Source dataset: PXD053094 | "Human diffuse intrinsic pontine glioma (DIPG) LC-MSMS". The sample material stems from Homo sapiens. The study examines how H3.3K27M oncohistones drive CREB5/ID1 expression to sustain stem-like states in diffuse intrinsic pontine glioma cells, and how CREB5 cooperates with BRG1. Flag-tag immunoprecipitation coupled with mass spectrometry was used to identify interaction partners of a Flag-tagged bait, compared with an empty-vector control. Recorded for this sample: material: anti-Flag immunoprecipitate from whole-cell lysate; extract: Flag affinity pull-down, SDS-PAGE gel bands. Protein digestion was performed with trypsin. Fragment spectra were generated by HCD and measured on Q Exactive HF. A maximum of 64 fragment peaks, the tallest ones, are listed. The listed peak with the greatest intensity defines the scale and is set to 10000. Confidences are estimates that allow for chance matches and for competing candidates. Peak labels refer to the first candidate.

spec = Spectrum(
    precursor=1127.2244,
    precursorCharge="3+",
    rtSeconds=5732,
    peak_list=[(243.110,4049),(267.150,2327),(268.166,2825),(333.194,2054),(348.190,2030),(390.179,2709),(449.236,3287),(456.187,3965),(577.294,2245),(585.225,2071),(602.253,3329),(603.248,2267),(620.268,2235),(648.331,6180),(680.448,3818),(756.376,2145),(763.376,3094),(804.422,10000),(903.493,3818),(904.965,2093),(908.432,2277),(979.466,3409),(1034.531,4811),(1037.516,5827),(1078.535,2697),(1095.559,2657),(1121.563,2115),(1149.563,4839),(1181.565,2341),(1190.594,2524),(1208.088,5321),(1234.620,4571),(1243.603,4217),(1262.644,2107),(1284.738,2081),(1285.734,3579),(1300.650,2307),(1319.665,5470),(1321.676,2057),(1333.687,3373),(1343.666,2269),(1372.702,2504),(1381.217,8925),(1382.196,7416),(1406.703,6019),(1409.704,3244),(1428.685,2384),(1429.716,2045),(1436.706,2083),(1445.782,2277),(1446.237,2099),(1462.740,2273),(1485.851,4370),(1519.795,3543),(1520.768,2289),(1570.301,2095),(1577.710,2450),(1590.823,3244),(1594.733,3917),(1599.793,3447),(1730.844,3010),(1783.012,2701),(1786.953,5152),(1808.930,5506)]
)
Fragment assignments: y(18)++ (1037.516), y(21)++ (1208.088), y(11)+ (1234.620), y(22)++ (1243.603), y(14)+ (1599.793), y(8)+ (979.466), y(12)+ (1333.687), b(7)-H2O+ (763.376), y(15)+ (1730.844), internal-FQN (390.179), y(9)+ (1078.535), a(2)+ (267.150), y(7)+ (908.432), y(13)+ (1462.740), y(24)++ (1343.666), precursor-NH3+++ (1121.563), y(2)+ (333.194)
Candidate peptides:
  FFSQALSIAPEDPFVMHEVGVVAFQNGEWK (strong)
Modifications: none
Molecular formula: C158H227N37O44S
Mass error: +3.9 ppm
Backbone bonds with an ion: 13 of 29
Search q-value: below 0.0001
Protein match: Cell division cycle protein 16 homolog (CDC16, Q13042)
Residues: 390-419